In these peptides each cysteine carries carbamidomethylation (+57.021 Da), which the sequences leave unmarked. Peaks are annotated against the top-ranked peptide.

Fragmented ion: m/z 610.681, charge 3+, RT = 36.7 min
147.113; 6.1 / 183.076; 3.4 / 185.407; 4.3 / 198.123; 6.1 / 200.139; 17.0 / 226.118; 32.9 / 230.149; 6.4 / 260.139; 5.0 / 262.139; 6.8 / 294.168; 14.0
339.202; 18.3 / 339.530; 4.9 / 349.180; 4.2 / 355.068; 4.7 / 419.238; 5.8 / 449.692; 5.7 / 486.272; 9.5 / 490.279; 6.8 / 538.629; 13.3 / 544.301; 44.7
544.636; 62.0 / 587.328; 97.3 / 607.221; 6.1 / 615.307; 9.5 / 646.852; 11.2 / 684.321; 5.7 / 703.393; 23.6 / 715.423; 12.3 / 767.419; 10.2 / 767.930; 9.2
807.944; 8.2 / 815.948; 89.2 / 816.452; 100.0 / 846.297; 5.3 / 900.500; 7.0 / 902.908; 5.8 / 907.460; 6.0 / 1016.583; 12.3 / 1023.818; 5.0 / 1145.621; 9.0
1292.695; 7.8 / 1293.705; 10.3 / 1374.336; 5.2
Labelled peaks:
y(3)+ +FPR	419.238
y(4)+ +A	490.279
y(5)+ +P	587.328
y(5)++	294.168
y(6)+ +K	715.423
y(9)+ +SIT	1016.583
y(10)+ +E	1145.621
y(11)+ +F	1292.695
y(11)++	646.852
y(12)++ +L	703.393
y(13)++ +Q	767.419
y(14)++ +P	815.948
y(14)+++	544.301
b(2)+ +AK	200.139
internal PQ-CO	198.123
internal PQ	226.118
internal TK	230.149
internal PQL	339.202
internal PQLF	486.272
internal PQLFE	615.307
y(14)+++ iso1	544.636
y(14)++ iso1	816.452
y(11)+ iso1	1293.705
Best match: AKPQLFESITKPAFPR
Estimated confidence: near certain
Alternatives: n/a
Theoretical neutral mass: 1829.0200 Da; Share of listed intensity explained: 83%; Bond coverage: 10 of 15; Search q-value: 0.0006

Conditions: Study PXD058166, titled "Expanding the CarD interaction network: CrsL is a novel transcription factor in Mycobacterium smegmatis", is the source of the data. Sample origin: Mycolicibacterium smegmatis. Experimental condition: material: cells; genotype: wild type (untagged); time: stationary phase (24 h); medium: Middlebrook 7H9 with 0.2% glycerol and 0.05% Tween 80; extract: anti-FLAG immunoprecipitation eluate. Cleavage enzyme: trypsin. MS/MS on Orbitrap Fusion Lumos, fragmentation by HCD.